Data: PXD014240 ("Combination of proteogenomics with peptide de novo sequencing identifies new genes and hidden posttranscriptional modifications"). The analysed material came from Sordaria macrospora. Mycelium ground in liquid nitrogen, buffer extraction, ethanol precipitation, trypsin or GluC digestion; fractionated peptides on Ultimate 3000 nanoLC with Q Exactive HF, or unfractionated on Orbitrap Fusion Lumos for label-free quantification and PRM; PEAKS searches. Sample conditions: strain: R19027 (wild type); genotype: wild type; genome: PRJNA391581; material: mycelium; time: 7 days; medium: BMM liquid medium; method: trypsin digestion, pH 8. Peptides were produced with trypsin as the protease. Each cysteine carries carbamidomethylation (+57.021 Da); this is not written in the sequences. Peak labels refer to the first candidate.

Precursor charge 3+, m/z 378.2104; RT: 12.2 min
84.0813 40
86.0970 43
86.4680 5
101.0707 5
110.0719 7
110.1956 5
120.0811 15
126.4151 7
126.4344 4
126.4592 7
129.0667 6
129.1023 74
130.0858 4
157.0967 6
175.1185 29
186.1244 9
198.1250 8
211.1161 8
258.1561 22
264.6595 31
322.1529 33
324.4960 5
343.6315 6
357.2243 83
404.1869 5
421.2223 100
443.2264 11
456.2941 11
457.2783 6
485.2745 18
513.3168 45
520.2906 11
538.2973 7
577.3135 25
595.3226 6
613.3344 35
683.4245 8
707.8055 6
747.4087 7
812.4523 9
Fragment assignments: 175.1185 is y1+ +R, 322.1529 is y2+ +M[Oxidation], 421.2223 is y3+ +V, 211.1161 is y3++, 520.2906 is y4+ +V, 577.3135 is y5+ +G, 747.4087 is y7+ +GL, 129.0667 is b2+ +AG, 443.2264 is b5+ +KEG, 613.3344 is b7+ +LG, 258.1561 is y2-CH4SO+, 357.2243 is y3-CH4SO+, 456.2941 is y4-CH4SO+, 513.3168 is y5-CH4SO+, 683.4245 is y7-CH4SO+, 120.0811 is b3-H2O++, 538.2973 is b6-H2O+, 595.3226 is b7-H2O+, 101.0707 is a2+, 129.1023 is int. GV-CO, 157.0967 is int. GV, 186.1244 is int. GK, 84.0813 is imm. K-NH3, 86.0970 is imm. L/I
Sequence: AGKEGLGVVM[Oxidation]R [near certain]
Modified residues: oxidation on M10
Formula: C47H85N15O15S
Calculated monoisotopic mass: 1131.6070 Da
Cleavages seen: 8 of 10
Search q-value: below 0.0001
Source protein: RmlD-like substrate binding domain-containing protein (SMACR_03246, A0A8S8ZUG2)
Location: 242-252
Stretches of unproven order: A1-G2, K3-E4